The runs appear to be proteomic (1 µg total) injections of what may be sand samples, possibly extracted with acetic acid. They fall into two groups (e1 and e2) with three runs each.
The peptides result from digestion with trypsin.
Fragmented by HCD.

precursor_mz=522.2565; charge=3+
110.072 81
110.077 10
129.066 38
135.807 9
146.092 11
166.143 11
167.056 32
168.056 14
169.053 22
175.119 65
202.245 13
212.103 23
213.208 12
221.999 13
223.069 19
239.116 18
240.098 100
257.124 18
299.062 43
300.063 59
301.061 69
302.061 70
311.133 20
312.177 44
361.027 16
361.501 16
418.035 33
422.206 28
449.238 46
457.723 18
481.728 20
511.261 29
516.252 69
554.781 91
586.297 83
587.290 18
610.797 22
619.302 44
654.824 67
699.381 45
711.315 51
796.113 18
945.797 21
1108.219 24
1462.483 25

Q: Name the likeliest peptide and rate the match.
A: QQAESGQHIHHHR
Assignment confidence: 0.99

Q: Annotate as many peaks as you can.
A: y_1 175.119, y_2 312.177, y_3 449.238, y_4 586.297, y_5 699.381, y_8++ 511.261, y_9++ 554.781, y_10++ 619.302, y_11++ 654.824, b_2 257.124, b_2-H2O 239.116, b_2-NH3 240.098, b_3-NH3 311.133, prec-H2O+++ 516.252, immonium H 110.072